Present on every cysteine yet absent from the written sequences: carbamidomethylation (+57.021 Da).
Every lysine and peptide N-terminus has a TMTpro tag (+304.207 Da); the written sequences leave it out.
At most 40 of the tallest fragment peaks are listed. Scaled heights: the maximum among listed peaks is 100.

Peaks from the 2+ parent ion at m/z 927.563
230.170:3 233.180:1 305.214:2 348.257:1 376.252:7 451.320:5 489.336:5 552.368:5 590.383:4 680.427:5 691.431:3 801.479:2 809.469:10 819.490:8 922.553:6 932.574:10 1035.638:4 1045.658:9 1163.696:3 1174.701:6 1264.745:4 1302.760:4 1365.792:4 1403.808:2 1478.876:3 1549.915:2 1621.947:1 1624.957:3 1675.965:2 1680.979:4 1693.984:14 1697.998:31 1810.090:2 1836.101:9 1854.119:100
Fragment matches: y1 = 451.320; y2 = 552.368; y3 = 680.427; y4 = 809.469; y5 = 922.553; y6 = 1035.638; y7 = 1163.696; y8 = 1264.745; y9 = 1365.792; y10 = 1478.876; b1 = 376.252; b2 = 489.336; b3 = 590.383; b4 = 691.431; b5 = 819.490; b6 = 932.574; b7 = 1045.658; b8 = 1174.701; b9 = 1302.760; b10 = 1403.808; b5-H2O = 801.479; a1 = 348.257; prec = 1854.119; cleaved tag = 305.214
Interpretation: ALTTQLIEQTK
ID confidence: 99%
Other contenders: none close
Modified residues: only the fixed ones
Molecular formula: C70[13C]14H146N16[15N]4O25
Bond coverage: 10 of 10
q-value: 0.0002
Source protein: Thimet oligopeptidase (Thop1, P24155)
Protein positions: 35-45
Observed mass: 1853.111 Da
Residues the ladder does not order: none

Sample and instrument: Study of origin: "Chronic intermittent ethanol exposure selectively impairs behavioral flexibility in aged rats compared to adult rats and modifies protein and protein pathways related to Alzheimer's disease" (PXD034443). The sample was taken from Rattus norvegicus. The sample: material: hippocampus; time: young adult (8 weeks old at start); tmt mix: ethanol gavage and water gavage rats; fraction: 10. The peptides come from proteins digested with trypsin. Acquisition was done on Q Exactive HF.